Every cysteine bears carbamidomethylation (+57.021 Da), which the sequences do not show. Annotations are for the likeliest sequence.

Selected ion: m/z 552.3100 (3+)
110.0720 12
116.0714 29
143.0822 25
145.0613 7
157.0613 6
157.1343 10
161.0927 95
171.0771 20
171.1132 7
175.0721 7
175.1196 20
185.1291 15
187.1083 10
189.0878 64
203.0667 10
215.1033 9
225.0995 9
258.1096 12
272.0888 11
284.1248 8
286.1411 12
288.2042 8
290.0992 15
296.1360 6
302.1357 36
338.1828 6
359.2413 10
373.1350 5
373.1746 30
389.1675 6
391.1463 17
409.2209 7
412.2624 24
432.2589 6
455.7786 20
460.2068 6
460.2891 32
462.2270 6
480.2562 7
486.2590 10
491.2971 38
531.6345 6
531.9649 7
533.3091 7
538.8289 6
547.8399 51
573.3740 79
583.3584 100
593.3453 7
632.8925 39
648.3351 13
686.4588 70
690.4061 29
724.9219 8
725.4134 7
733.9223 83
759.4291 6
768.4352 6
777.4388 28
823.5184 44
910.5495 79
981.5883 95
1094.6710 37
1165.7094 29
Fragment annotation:
| m/z | ion |
|---|---|
| 583.36 | y(11) 2+ |
| 161.09 | a(2) |
| 981.59 | y(9) |
| 733.92 | y(14) 2+ |
| 910.55 | y(8) |
| 573.37 | y(5) |
| 686.46 | y(6) |
| 189.09 | b(2) |
| 547.84 | y(10) 2+ |
| 823.52 | y(7) |
| 632.89 | y(12) 2+ |
| 491.30 | y(9) 2+ |
| 1094.67 | y(10) |
| 302.14 | SDV internal |
| 460.29 | y(4) |
| 373.17 | SDVA internal |
| 690.41 | y(13) 2+ |
| 1165.71 | y(11) |
| 777.44 | y(15) 2+ |
| 412.26 | y(7) 2+ |
| 175.12 | y(1) |
| 455.78 | y(8) 2+ |
| 171.08 | b(2)-H2O |
| 391.15 | b(4) |
| 290.10 | SSD internal |
| 185.13 | AL internal |
| 258.11 | b(3)-H2O |
| 286.14 | DVA internal |
| 110.07 | immonium H |
| 272.09 | SSD-H2O internal |
| 187.11 | DV-CO internal |
| 157.13 | AL-CO internal |
| 203.07 | SD internal |
| 359.24 | y(3) |
| 225.10 | SH internal |
| 215.10 | DV internal |
| 284.12 | SDV-H2O internal |
| 724.92 | y(14)-H2O 2+ |
| 288.20 | y(2) |
| 175.07 | SS internal |
| 171.11 | VA internal |
| 409.22 | LASH internal |
| 725.41 | y(14)-NH3 2+ |
| 157.06 | SS-H2O internal |
| 538.83 | y(10)-H2O 2+ |
| 389.17 | SSDV internal |
| 296.14 | ASH internal |
| 338.18 | SHI internal |
| 768.44 | y(15)-H2O 2+ |
| 373.14 | b(4)-H2O |
Sequence: TSSDVALASHILTALR (99%)
Modified residues: none
Theoretical neutral mass: 1653.9050 Da
Precursor mass error: +1.9 ppm
Intensity explained: 91%
Backbone bonds with an ion: 15 of 15
Source protein: DNA fragmentation factor subunit alpha (DFFA, O00273)
Protein's organism: Homo sapiens

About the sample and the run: The sample was prepared from Homo sapiens. Fragmentation used: HCD.